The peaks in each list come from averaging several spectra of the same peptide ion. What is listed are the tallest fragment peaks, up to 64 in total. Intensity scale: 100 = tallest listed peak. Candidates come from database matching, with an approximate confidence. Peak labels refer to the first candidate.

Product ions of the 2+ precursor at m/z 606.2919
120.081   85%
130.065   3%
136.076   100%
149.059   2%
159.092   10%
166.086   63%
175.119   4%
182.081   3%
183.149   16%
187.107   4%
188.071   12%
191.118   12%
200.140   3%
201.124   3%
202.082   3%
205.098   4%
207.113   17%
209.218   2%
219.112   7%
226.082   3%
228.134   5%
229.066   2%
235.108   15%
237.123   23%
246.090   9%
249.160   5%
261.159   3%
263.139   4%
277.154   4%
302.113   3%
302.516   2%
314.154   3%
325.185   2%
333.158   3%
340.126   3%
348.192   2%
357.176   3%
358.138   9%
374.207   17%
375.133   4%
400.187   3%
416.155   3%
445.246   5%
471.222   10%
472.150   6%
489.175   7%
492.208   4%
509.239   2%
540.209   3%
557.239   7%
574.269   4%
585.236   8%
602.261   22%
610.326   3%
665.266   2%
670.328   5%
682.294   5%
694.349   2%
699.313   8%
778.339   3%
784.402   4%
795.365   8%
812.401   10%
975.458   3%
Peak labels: 166.09 y1, 237.12 y2, 400.19 y3, 610.33 y5, 246.09 b2, 375.13 b3, 489.18 b4, 602.26 b5, 699.31 b6, 812.40 b7, 975.46 b8, 219.11 y2-H2O, 229.07 b2-NH3, 472.15 b4-NH3, 585.24 b5-NH3, 795.37 b7-NH3, 574.27 a5, 784.40 a7, 200.14 int NL-CO, 207.11 int YA-CO, 228.13 int NL, 235.11 int YA, 249.16 int LY-CO, 277.15 int LY, 325.19 int NLP, 340.13 int NEN-H2O, 348.19 int LYA, 357.18 int ENL, 358.14 int NEN, 374.21 int PLY, 445.25 int PLYA, 471.22 int NENL, 120.08 Imm-F, 136.08 Imm-Y
Peptide: MNENLPLYAF (99%)
Modifications: none
Theoretical neutral mass: 1210.5692 Da
Taxon: Escherichia coli
Stretches of unproven order: M1-N2

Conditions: Taxon: Escherichia coli. Fragmented using HCD.